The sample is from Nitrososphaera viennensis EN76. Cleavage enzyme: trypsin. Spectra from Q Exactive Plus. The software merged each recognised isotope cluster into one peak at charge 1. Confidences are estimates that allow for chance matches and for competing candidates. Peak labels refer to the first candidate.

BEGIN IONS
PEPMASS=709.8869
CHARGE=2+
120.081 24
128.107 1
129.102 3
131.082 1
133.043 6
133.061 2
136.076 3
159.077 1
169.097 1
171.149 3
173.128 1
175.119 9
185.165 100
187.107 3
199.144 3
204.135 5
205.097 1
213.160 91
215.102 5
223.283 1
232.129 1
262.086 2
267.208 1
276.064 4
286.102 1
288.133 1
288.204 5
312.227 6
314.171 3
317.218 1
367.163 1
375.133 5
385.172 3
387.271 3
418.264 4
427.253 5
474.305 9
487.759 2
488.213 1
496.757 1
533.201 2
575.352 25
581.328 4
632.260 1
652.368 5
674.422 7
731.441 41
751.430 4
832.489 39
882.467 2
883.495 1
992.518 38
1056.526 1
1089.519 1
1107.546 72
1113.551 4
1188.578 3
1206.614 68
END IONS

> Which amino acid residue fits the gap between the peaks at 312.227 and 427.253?
The spacing of 115.026 matches aspartate (D), whose residue mass is 115.027.

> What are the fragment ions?
| m/z | ion |
|---|---|
| 175.119 | y1 |
| 288.204 | y2 |
| 387.271 | y3 |
| 474.305 | y4 |
| 575.352 | y5 |
| 674.422 | y6 |
| 731.441 | y7 |
| 832.489 | y8 |
| 992.518 | y9 |
| 1107.546 | y10 |
| 1206.614 | y11 |
| 213.160 | b2 |
| 312.227 | b3 |
| 427.253 | b4 |
| 487.759 | y9-H2O²⁺ |
| 1113.551 | b11-H2O |
| 185.165 | a2 |
| 131.082 | int(TG-CO) |
| 159.077 | int(TG) |
| 169.097 | int(SV-H2O) |
| 171.149 | int(VV-CO) |
| 187.107 | int(SV) |
| 199.144 | int(VV) |
| 215.102 | int(VD) |
| 262.086 | int(C(cam)T) |
| 276.064 | int(DC(cam)) |
| 314.171 | int(VVD) |
| 375.133 | int(VDC(cam)) |
| 133.043 | C(cam) immonium |

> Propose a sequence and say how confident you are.
LVVDC(cam)TGVTSVLR
Probability correct: 99%